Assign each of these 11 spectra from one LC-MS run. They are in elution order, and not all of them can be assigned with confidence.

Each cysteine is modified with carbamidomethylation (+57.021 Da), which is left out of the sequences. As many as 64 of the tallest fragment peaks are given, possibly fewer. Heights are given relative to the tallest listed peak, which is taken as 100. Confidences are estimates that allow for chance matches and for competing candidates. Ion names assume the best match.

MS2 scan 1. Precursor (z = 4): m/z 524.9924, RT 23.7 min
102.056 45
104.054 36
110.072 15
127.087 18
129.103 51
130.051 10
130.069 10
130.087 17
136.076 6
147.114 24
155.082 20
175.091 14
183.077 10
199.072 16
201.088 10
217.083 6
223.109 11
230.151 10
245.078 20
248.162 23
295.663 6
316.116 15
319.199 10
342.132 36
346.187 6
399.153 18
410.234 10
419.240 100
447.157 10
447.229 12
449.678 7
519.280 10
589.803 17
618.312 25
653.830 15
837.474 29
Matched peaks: 102.056 (Imm-E); 104.054 (Imm-M); 110.072 (Imm-H); 127.087 (internal-GP-CO); 129.103 (y1-H2O); 130.087 (y1-NH3); 147.114 (y1); 155.082 (internal-GP); 175.091 (a2); 183.077 (internal-EA-H2O); 199.072 (internal-SE-H2O); 201.088 (internal-EA); 217.083 (internal-SE); 230.151 (y2-H2O); 245.078 (internal-DE); 248.162 (y2); 316.116 (internal-ADE); 319.199 (y3); 342.132 (internal-PED); 399.153 (internal-GPED); 410.234 (y8-H2O++); 419.240 (y8++); 447.157 (b4); 519.280 (internal-PRGAH); 589.803 (y11++); 618.312 (y12++); 653.830 (y13++); 837.474 (y8)
Best hit: MADEAGSEAGPEDPRGAHATK
Confidence: highly likely
Monoisotopic mass: 2095.9229 Da | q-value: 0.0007 | Organism: Equus caballus

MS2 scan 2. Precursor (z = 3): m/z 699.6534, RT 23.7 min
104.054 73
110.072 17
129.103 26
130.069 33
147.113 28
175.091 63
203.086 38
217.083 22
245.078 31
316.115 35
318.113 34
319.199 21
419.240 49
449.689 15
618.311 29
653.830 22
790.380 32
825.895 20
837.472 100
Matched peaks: 104.054 (Imm-M); 110.072 (Imm-H); 129.103 (y1-H2O); 147.113 (y1); 175.091 (a2); 203.086 (b2); 217.083 (internal-SE); 245.078 (internal-DE); 316.115 (internal-ADE); 318.113 (b3); 319.199 (y3); 419.240 (y8++); 618.311 (y12++); 653.830 (y13++); 790.380 (y16++); 825.895 (y17++); 837.472 (y8)
Best hit: MADEAGSEAGPEDPRGAHATK
Confidence: highly likely
Monoisotopic mass: 2095.9229 Da | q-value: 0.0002 | Organism: Equus caballus

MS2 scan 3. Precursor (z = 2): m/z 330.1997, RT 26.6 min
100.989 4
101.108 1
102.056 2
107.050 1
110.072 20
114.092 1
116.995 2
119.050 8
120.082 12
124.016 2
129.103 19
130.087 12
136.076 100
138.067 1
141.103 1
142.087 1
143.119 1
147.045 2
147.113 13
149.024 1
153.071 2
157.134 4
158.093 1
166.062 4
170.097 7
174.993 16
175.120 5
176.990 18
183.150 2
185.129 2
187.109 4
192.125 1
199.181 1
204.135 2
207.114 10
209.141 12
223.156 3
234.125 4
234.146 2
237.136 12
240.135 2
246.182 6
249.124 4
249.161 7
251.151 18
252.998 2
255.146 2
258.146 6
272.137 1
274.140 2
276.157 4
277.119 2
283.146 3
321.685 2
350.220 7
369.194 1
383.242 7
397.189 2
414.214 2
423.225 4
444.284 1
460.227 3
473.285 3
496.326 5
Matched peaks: -
Best hit: unassigned

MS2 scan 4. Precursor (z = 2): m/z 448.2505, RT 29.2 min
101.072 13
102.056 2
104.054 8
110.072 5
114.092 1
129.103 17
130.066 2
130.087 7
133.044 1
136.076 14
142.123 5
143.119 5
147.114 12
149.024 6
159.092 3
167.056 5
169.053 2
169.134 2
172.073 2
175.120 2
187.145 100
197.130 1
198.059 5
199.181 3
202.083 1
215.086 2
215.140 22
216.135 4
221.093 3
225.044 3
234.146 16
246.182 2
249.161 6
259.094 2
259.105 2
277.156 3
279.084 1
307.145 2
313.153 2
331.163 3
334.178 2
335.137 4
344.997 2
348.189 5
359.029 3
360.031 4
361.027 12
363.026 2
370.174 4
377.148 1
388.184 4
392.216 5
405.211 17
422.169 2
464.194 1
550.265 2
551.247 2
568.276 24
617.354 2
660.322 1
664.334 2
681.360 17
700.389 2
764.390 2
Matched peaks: 129.103 (y1-H2O); 130.087 (y1-NH3); 136.076 (Imm-Y); 147.114 (y1); 172.073 (internal-GN); 187.145 (a2); 197.130 (b2-H2O); 202.083 (internal-NS); 215.140 (b2); 216.135 (y2-H2O); 221.093 (internal-YG); 234.146 (y2); 249.161 (internal-IY-CO); 259.105 (internal-GNS); 277.156 (internal-IY); 331.163 (y3-NH3); 334.178 (internal-IYG); 335.137 (internal-YGN); 348.189 (y3); 388.184 (y4-NH3); 405.211 (y4); 422.169 (internal-YGNS); 550.265 (y5-H2O); 551.247 (y5-NH3); 568.276 (y5); 664.334 (y6-NH3); 681.360 (y6)
Best hit: TLIYGNSK
Confidence: highly likely
Monoisotopic mass: 894.4811 Da | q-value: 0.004 | Organism: Equus caballus

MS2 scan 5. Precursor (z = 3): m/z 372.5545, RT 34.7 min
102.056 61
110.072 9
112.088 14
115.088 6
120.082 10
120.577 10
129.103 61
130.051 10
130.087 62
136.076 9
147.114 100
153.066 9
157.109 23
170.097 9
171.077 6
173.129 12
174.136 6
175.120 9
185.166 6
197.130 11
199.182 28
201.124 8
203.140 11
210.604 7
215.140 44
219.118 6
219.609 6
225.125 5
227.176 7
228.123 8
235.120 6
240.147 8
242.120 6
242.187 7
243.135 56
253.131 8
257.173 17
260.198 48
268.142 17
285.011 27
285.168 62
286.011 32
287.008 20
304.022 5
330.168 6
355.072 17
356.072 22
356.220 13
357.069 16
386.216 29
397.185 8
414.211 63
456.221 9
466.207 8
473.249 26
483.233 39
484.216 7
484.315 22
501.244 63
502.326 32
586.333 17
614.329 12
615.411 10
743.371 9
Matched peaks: 102.056 (Imm-E); 112.088 (Imm-R-NH3); 129.103 (y1-H2O); 130.087 (y1-NH3); 147.114 (y1); 173.129 (internal-SL-CO); 199.182 (internal-LI-CO); 201.124 (internal-SL); 215.140 (internal-LE-CO); 225.125 (internal-LE-H2O); 227.176 (internal-LI); 242.120 (b4-H2O++); 242.187 (y2-H2O); 243.135 (internal-LE); 257.173 (a2); 260.198 (y2); 268.142 (b2-NH3); 285.168 (b2); 330.168 (internal-ESL); 356.220 (internal-LEL); 386.216 (a3); 397.185 (b3-NH3); 414.211 (b3); 473.249 (a4); 483.233 (b4-H2O); 484.216 (b4-NH3); 484.315 (y4-H2O); 501.244 (b4); 502.326 (y4); 586.333 (a5); 614.329 (b5); 615.411 (y5); 743.371 (b6)
Best hit: RQESLELIK
Confidence: almost certain
Monoisotopic mass: 1114.6346 Da | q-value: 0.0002 | Organism: Equus caballus

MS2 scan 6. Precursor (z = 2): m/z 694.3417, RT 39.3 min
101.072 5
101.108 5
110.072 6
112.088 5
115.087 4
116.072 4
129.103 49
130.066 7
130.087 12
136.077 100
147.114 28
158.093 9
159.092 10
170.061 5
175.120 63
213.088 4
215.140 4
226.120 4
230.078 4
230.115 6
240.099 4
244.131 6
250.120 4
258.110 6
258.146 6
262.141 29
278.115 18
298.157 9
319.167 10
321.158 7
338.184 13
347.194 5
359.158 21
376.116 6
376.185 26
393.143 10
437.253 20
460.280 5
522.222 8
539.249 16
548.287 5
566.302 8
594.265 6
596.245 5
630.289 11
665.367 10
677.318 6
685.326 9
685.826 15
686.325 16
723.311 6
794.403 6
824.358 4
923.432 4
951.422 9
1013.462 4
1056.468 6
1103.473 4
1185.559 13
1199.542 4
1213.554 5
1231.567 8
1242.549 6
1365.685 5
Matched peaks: -
Best hit: no reliable match

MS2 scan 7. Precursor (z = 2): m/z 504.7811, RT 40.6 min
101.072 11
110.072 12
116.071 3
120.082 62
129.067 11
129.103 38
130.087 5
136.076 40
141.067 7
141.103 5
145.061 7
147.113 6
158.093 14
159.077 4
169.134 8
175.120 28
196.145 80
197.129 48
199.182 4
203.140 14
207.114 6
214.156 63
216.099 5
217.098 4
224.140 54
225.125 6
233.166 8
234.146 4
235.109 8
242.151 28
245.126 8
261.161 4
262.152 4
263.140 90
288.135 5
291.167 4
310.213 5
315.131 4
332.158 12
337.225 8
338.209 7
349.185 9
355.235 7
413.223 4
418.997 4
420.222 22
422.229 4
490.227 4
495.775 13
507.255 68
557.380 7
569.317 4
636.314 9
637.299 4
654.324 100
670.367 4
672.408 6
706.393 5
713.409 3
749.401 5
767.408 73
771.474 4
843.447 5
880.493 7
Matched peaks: 101.072 (a1); 136.076 (Imm-Y); 141.067 (internal-AS-H2O); 158.093 (y1-NH3); 159.077 (internal-AS); 175.120 (y1); 207.114 (internal-YA-CO); 214.156 (a2); 224.140 (b2-H2O); 225.125 (b2-NH3); 235.109 (internal-YA); 242.151 (b2); 245.126 (y2-NH3); 262.152 (y2); 332.158 (y3-NH3); 337.225 (b3-H2O); 338.209 (b3-NH3); 349.185 (y3); 355.235 (b3); 420.222 (y4); 495.775 (p-H2O++); 636.314 (y6-H2O); 637.299 (y6-NH3); 654.324 (y6); 749.401 (y7-H2O); 767.408 (y7); 880.493 (y8)
Best hit: QLIYAASSR
Confidence: almost certain
Monoisotopic mass: 1007.5400 Da | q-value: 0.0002
Further peaks fit a co-eluting peptide: RQAVNTAVDGVIIR/3 at m/z 504.63, with 557.380 (y5); 569.317 (b5); 670.367 (b6); 672.408 (y6); 771.474 (y7)

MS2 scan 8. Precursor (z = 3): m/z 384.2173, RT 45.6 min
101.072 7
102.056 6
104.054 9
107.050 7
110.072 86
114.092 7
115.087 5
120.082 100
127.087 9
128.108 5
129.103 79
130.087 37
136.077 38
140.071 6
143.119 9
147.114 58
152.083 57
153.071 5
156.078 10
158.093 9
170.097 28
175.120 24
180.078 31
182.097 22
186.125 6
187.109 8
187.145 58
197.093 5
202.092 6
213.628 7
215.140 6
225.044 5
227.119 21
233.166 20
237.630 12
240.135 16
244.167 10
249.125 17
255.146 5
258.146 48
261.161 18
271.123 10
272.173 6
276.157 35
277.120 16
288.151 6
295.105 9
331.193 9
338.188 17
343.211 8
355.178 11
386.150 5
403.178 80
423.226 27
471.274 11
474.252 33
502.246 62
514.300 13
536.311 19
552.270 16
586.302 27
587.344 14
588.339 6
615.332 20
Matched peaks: 102.056 (Imm-E); 104.054 (Imm-M); 120.082 (Imm-F); 129.103 (y1-H2O); 130.087 (y1-NH3); 147.114 (y1); 202.092 (b3++); 258.146 (y2-H2O); 271.123 (b2-NH3); 276.157 (y2); 288.151 (b2); 386.150 (b3-NH3); 403.178 (b3); 423.226 (y3); 474.252 (a4); 502.246 (b4); 536.311 (y4); 615.332 (b5)
Best hit: MRDVILFEK
Confidence: almost certain
Monoisotopic mass: 1149.6216 Da | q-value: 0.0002 | Organism: Equus caballus

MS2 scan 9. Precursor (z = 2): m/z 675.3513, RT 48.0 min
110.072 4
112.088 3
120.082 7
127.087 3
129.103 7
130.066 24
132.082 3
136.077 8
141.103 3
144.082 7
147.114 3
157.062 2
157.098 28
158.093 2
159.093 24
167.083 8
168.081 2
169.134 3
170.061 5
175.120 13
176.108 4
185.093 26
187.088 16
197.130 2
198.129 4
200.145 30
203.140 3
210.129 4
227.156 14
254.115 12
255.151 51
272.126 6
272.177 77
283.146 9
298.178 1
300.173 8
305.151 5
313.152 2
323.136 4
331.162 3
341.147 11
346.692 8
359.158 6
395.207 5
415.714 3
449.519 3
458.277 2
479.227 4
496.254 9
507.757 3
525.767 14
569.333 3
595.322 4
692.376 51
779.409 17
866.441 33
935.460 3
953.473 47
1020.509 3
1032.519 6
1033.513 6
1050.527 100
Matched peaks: 112.088 (Imm-R-NH3); 136.077 (Imm-Y); 157.098 (internal-PS-CO); 158.093 (y1-NH3); 159.093 (Imm-W); 167.083 (internal-PS-H2O); 169.134 (internal-PV-CO); 175.120 (y1); 185.093 (internal-PS); 197.130 (internal-PV); 254.115 (internal-PSS-H2O); 272.126 (internal-PSS); 272.177 (a2); 298.178 (internal-LPS); 300.173 (b2); 346.692 (y6++); 359.158 (internal-PSSS); 395.207 (y3); 479.227 (y4-NH3); 496.254 (y4); 525.767 (y10++); 595.322 (y5); 692.376 (y6); 779.409 (y7); 866.441 (y8); 935.460 (y9-H2O); 953.473 (y9); 1032.519 (y10-H2O); 1033.513 (y10-H2O M+1); 1050.527 (y10)
Best hit: WLPSSSPVTGYR
Confidence: almost certain
Monoisotopic mass: 1348.6776 Da | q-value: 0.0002 | Organism: Equus caballus

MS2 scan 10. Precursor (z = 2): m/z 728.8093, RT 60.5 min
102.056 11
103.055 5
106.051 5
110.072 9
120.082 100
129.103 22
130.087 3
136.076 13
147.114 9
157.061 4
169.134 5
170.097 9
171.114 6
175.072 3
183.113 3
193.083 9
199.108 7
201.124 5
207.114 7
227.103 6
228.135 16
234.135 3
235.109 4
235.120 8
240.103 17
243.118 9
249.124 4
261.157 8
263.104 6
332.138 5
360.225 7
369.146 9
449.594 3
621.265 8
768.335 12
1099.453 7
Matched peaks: -
Best hit: not identified

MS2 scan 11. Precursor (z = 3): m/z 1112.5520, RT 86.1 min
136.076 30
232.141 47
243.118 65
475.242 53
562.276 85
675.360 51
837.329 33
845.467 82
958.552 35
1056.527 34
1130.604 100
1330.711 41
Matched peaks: 136.076 (Imm-Y); 232.141 (y2); 475.242 (y4); 562.276 (y5); 675.360 (y6); 845.467 (y8); 958.552 (y9); 1056.527 (b10); 1130.604 (y11); 1330.711 (y13)
Best hit: MGPTVSPICLPGTSSEYDLSLGDLGLISGWGR
Confidence: highly likely
Monoisotopic mass: 3334.6214 Da | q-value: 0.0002 | Organism: Equus caballus

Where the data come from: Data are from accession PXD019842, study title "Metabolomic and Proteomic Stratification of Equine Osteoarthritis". The sample was sourced from Equus caballus. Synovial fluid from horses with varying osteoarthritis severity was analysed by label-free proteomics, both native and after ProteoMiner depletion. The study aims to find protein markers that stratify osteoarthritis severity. Conditions of this sample: material: synovial fluid; extract: ProteoMiner depleted. Peptides were generated by digestion with trypsin. Note that the instrument was Q Exactive.